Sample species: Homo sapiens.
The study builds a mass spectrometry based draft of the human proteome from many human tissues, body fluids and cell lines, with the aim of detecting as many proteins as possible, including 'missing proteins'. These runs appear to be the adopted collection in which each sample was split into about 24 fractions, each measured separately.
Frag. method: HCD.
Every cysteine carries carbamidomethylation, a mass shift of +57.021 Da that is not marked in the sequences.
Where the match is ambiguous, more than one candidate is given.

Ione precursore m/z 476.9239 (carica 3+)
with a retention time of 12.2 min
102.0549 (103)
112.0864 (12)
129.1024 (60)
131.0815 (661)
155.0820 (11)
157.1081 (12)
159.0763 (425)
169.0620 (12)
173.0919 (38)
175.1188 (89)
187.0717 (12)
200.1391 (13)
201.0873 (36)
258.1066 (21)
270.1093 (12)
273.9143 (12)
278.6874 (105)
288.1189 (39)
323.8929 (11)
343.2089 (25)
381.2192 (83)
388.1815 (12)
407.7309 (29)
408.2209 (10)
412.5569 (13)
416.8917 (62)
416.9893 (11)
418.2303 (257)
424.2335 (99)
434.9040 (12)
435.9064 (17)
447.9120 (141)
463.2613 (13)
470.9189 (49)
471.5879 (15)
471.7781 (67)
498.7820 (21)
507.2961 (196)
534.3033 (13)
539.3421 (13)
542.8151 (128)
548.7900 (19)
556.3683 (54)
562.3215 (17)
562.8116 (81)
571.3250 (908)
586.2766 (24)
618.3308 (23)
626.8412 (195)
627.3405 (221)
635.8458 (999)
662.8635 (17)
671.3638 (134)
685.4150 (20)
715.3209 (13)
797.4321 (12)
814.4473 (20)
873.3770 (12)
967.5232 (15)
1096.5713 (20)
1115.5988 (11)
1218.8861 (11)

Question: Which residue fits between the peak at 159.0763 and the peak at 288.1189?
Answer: It works out to 129.0426, which fits glutamate (E) (residue mass 129.0426).

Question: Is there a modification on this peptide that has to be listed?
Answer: None.

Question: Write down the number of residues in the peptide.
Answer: It contains 13 residues.

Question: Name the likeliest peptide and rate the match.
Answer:
* SAEGAAKEEPKRR [99%]

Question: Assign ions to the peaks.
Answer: 102.0549: imm. E; 112.0864: imm. R-NH3; 131.0815: a2; 157.1081: y1-H2O; 159.0763: b2; 169.0620: int EG-H2O; 173.0919: int AE-CO; 175.1188: y1; 187.0717: int EG; 200.1391: int AK; 201.0873: int AE; 258.1066: int AEG; 270.1093: b3-H2O; 278.6874: y4++; 288.1189: b3; 343.2089: y5++; 381.2192: y10+++; 407.7309: y6++; 424.2335: y11+++; 447.9120: y12+++; 463.2613: y7-NH3++; 470.9189: parent-H2O+++; 471.7781: y7++; 498.7820: y8-NH3++; 507.2961: y8++; 534.3033: y9-NH3++; 539.3421: y4-NH3; 542.8151: y9++; 556.3683: y4; 562.3215: y10-H2O++; 562.8116: y10-NH3++; 571.3250: y10++; 626.8412: y11-H2O++; 627.3405: y11-H2O++ isotope; 635.8458: y11++; 671.3638: y12++; 685.4150: y5; 797.4321: y6-NH3; 814.4473: y6